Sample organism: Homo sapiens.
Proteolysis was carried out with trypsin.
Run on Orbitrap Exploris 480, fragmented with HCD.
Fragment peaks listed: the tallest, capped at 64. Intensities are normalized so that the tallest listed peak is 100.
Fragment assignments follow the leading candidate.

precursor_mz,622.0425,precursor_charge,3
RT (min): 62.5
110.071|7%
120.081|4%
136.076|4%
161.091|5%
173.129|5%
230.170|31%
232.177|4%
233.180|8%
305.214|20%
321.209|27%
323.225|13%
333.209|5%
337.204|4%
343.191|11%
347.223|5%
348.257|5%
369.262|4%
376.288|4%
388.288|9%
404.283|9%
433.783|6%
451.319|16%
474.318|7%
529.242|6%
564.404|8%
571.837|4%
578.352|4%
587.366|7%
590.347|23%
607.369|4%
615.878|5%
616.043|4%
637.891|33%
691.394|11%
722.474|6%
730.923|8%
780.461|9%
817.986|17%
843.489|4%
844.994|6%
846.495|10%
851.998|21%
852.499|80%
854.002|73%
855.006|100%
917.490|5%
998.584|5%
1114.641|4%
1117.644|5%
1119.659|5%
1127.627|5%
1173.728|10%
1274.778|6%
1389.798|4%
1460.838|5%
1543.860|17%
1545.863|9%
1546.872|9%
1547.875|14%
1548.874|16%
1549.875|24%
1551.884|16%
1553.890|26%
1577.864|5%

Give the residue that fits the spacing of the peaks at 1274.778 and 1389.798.
The observed gap, 115.020, agrees with the residue mass of aspartate (D), 115.027.

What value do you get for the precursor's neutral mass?
The neutral mass is 1863.106 Da, from (m/z − 1.00728) × 3.

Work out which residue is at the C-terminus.
K, that is, lysine.

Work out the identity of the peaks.
451.319: y1 +K(tmtpro), 564.404: y2 +L, 474.318: y5(2+) +NLR, 1173.728: y7 +PE, 587.366: y7(2+), 1274.778: y8 +T, 637.891: y8(2+), 1389.798: y9 +D, 1460.838: y10 +A, 730.923: y10(2+), 404.283: b1 +(tmtpro)-V, 590.347: b3 +AD, 691.394: b4 +T, 917.490: b6 +PE, 376.288: a1, 616.043: prec-H2O(3+), 305.214: whole tag

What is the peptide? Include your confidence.
(tmtpro)-VADTPENLRLK(tmtpro) (high)

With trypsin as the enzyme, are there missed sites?
Cleavage did not occur after R9; the total is 1.

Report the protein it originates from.
LIM and SH3 domain protein 1 (LASP1, Q14847), residues 65 to 75; the same sequence is also encoded elsewhere (other genes: 1).

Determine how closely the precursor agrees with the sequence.
The deviation from the calculated m/z of 622.0431 is -1.0 ppm.